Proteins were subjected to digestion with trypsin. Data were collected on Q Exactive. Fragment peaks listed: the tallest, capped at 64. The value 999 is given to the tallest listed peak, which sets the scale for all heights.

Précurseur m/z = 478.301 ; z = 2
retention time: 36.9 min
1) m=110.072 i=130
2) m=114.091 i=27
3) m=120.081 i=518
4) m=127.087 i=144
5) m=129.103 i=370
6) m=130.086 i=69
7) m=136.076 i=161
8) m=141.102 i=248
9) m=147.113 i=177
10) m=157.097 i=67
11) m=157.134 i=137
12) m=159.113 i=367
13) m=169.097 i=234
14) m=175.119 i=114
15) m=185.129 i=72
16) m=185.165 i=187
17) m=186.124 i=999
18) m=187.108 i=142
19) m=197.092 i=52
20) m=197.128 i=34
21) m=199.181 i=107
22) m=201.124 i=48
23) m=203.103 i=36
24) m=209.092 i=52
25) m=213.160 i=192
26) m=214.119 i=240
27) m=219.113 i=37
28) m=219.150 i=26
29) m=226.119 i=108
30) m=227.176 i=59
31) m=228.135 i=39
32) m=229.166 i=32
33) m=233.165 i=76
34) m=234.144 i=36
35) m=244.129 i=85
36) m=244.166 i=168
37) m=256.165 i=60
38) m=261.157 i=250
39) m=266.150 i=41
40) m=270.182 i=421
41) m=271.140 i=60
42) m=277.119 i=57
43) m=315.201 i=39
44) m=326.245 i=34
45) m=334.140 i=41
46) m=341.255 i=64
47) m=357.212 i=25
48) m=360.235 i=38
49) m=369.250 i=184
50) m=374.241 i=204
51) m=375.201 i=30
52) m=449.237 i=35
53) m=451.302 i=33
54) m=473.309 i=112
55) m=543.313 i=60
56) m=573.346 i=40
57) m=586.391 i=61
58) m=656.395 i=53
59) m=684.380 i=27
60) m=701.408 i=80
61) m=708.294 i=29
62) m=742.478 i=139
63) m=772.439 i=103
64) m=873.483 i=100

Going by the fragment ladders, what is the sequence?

For the precursor at m/z 478.301 in charge state 2+, the neutral mass is 954.587 Da.

y ladder as read from the C-terminus, with water plus a proton (19.018) as the base:
y1 147.113: +128.095 = K
y2 261.157: +114.044 = N
y3 374.241: +113.084 = L/I
y4 473.309: +99.068 = V
y5 586.391: +113.082 = L/I
y ion 742.478: +156.087 = possibly R, or G + V (order not shown)
From the final y ion to the whole peptide (MH+): 213.12 = possibly G + R, or N + V (order not shown)

b ladder from the N-terminus, baseline proton = 1.007:
b2 214.119: +213.112 = possibly G + R, or N + V (order not shown)
b3 271.140: +57.021 = G

b 271.140 plus y 586.391 differs from the neutral mass plus two protons by 99.07 = V

That gives <gap 213.112>GVLVLNK; these steps do not settle the rest. L stands for leucine or isoleucine, which have the same mass.

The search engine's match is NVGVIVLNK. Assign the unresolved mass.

213.112 Da is NV, whose residues add up to 213.111.
Whole peptide: calculated 954.586 Da, measured 954.587.

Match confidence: 99%
Annotated peaks: {"y1-H2O": 129.10, "y1-NH3": 130.09, "y1": 147.11, "a2": 186.12, "b2-NH3": 197.09, "b2": 214.12, "y2-NH3": 244.13, "internal VGV": 256.17, "y2": 261.16, "internal GVI": 270.18, "b3": 271.14, "internal IVL": 326.25, "y3-NH3": 357.21, "internal VGVI": 369.25, "y3": 374.24, "y4": 473.31, "y5": 586.39, "y7": 742.48}